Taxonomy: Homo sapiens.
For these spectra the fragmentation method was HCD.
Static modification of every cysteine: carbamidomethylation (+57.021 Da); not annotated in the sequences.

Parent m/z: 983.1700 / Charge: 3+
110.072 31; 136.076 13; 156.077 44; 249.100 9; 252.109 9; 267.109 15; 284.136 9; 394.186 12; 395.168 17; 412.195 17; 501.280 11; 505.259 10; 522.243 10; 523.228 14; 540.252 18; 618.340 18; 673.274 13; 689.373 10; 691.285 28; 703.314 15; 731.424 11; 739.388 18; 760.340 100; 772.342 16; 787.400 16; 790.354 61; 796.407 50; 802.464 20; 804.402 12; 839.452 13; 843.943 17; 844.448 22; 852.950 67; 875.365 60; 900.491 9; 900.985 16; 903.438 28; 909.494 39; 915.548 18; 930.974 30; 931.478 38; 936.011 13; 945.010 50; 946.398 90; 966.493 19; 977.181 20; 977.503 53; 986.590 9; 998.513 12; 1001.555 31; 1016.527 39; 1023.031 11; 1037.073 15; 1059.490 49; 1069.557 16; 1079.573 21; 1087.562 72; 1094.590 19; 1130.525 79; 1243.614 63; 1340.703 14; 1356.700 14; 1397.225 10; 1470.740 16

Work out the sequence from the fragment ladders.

Taking the precursor at m/z 983.1700 with its charge of 3+, we get a neutral mass of 2946.488 Da.

From the C-terminus, the y series, with water plus one proton (19.018) as its origin:
y1 156.077: +137.059 = H
y2 284.136: +128.059 = Q
y3 412.195: +128.059 = Q
y4 540.252: +128.057 = Q
y5 703.314: +163.062 = Y
y6 760.340: +57.026 = G
y7 875.365: +115.025 = D
y8 946.398: +71.033 = A
y9 1059.490: +113.092 = L/I
y10 1130.525: +71.035 = A
y11 1243.614: +113.089 = L/I
y12 1356.700: +113.086 = L/I
y13 1470.740: +114.040 = N
From the last y ion to the intact peptide (MH+): 1476.76 = a stretch that the mass alone does not identify

b series, read from the N-terminus, starting from a proton (1.007):
b? 691.285: +690.278 = a stretch that the mass alone does not identify
b? 790.354: +99.069 = V
b? 903.438: +113.084 = L/I
b? 1016.527: +113.089 = L/I
b? 1087.562: +71.035 = A
b? 1340.703: +253.141 = a gap that may be P + R (this step gives no order)

Between the cleavages of b 1340.703 and y 1470.740, by the precursor mass: 137.06 = H

Result: [gap 690.278]VLLA[gap 253.141]HNLLALADGYQQQH, incomplete where a mass is shown. L stands for leucine or isoleucine, which have the same mass.

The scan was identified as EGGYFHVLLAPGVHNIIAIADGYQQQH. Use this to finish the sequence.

690.278 = EGGYFH (calculated 690.276)
253.141 = PGV (calculated 253.143)
The whole peptide comes to 2946.478 Da, against 2946.488 measured.

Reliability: 99%
Peak identities: Imm-H = 110.072, Imm-Y = 136.076, y1 = 156.077, internal HN = 252.109, y2-NH3 = 267.109, y2 = 284.136, y3-H2O = 394.186, y3-NH3 = 395.168, y3 = 412.195, y4-H2O = 522.243, y4-NH3 = 523.228, y4 = 540.252, internal PGVHNI = 618.340, b6-H2O = 673.274, b6 = 691.285, y5 = 703.314, b14++ = 739.388, y6 = 760.340, b7-H2O = 772.342, b15-H2O++ = 787.400, b7 = 790.354, b15++ = 796.407, y14++ = 804.402, b16-H2O++ = 843.943, b16-H2O++ isotope = 844.448, b16++ = 852.950, y7 = 875.365, b17-H2O++ = 900.491, b17-NH3++ = 900.985, b8 = 903.438, b17++ = 909.494, y17++ = 930.974, y17++ isotope = 931.478, b18-H2O++ = 936.011, b18++ = 945.010, y8 = 946.398, y18++ = 966.493, parent-NH3+++ = 977.503, b9-H2O = 998.513, b19++ = 1001.555, b9 = 1016.527, y19++ = 1023.031, b20++ = 1037.073, y9 = 1059.490, b10-H2O = 1069.557, y20++ = 1079.573, b10 = 1087.562, b21++ = 1094.590, y10 = 1130.525, y11 = 1243.614, b13 = 1340.703, y12 = 1356.700, y13 = 1470.740